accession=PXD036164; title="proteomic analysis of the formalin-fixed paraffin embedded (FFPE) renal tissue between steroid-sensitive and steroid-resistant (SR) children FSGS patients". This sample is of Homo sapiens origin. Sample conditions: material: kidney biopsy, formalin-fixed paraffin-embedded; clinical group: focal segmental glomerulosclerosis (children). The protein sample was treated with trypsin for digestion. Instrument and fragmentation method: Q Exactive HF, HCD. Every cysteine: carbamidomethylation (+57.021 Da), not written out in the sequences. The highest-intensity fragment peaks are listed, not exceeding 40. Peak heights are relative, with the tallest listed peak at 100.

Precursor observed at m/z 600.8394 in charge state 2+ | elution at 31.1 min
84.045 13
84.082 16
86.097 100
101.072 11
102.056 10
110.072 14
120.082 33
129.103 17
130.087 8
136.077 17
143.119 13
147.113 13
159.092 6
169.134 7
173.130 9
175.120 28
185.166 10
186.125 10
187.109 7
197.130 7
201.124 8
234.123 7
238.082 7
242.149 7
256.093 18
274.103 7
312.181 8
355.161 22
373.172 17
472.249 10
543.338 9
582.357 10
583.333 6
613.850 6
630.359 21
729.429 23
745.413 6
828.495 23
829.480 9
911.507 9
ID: (+27.99)-ASSVVVSGTPIR
Chance of being right: 40%
Neutral mass: 1199.664 Da
Identified fragments: 86.097 [immonium L/I], 175.120 [y1], 187.109 [internal-SV], 256.093 [b3-H2O], 274.103 [b3], 355.161 [b4-H2O], 373.172 [b4], 472.249 [b5], 630.359 [y6], 729.429 [y7], 828.495 [y8]